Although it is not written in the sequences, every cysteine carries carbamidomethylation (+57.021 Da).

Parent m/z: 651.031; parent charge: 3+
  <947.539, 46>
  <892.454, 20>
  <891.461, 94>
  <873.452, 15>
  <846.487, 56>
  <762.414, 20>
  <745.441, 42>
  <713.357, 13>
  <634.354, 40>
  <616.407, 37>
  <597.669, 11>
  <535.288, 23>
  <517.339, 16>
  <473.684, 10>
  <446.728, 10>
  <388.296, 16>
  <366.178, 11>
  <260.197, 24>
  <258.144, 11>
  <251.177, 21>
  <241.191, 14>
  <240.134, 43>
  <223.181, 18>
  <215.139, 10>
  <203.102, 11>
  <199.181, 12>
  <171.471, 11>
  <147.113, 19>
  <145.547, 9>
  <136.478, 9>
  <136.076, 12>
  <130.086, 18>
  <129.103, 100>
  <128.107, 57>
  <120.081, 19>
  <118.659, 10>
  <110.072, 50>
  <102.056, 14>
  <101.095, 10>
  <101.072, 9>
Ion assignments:
ion	m/z
imm. Q	101.072
imm. E	102.056
imm. H	110.072
a1	128.107
y1-H2O	129.103
y1-NH3	130.086
y1	147.113
internal-TT	203.102
internal-LT	215.139
internal-EK-H2O	240.134
a2	241.191
b2-H2O	251.177
internal-EK	258.144
y2	260.197
internal-HEV	366.178
y3	388.296
y4	517.339
b4	535.288
y5	616.407
b5	634.354
y6	745.441
b6	762.414
y7	846.487
b7-H2O	873.452
b7	891.461
y8	947.539
Best hit: [+42.0106]-LLHEVQELTTEVEKIK
Chance of being right: 80%
Also possible: nothing close
Observed mass: 1950.071 Da

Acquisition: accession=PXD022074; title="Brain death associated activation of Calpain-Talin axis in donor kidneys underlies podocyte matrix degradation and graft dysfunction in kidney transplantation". Species sampled: Homo sapiens. Conditions of this sample: run type: fraction series; material: kidney cortex biopsy, pooled; fraction: gel slice 14. Proteins were subjected to digestion with trypsin. The experiment used Q Exactive HF as its mass spectrometer.